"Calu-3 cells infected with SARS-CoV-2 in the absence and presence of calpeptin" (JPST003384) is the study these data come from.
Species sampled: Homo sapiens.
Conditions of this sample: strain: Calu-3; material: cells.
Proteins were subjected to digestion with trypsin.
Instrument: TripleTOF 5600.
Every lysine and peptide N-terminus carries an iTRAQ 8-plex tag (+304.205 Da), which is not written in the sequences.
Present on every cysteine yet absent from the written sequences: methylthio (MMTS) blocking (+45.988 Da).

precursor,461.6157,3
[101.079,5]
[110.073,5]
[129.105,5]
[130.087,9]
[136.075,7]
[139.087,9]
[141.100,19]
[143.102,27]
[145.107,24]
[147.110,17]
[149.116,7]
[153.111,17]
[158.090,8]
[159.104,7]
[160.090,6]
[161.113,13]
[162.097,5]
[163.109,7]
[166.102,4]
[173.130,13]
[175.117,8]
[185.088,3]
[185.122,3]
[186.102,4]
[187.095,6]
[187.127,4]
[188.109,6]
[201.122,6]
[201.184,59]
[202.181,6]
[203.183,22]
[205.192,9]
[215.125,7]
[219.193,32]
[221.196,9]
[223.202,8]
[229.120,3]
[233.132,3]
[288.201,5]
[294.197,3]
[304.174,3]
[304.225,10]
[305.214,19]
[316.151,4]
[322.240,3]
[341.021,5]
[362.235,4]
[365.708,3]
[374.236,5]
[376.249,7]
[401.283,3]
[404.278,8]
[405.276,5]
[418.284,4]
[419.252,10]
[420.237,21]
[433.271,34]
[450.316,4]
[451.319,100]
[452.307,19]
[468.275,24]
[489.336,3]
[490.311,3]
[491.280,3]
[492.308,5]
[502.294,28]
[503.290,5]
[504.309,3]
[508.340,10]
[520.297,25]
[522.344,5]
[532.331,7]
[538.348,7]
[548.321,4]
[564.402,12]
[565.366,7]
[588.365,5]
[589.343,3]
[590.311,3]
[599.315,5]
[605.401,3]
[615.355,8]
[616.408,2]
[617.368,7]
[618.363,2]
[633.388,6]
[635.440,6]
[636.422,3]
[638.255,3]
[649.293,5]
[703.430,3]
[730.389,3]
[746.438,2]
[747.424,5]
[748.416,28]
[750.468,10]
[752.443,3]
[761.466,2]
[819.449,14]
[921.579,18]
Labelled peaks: 451.319: y1+ +K, 564.402: y2+ +L, 635.440: y3+ +A, 750.468: y4+ +D, 433.271: b1+ +Q, 520.297: b2+ +S, 633.388: b3+ +I, 748.416: b4+ +D, 819.449: b5+ +A, 502.294: b2-H2O+, 405.276: a1+, 492.308: a2+, 316.151: internal SID, 305.214: cleaved tag
Putative peptide: QSIDALK (probable)
Molecular formula: C47[13C]14H107N15[15N]2O18
Error: -9.9 ppm
Backbone bonds with an ion: 6 of 6
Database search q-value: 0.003
Protein: Eukaryotic translation initiation factor 5B (EIF5B, O60841)
Protein positions: 1189-1195
Species: Homo sapiens
Precursor neutral mass: 1381.825 Da
Order taken from the database: none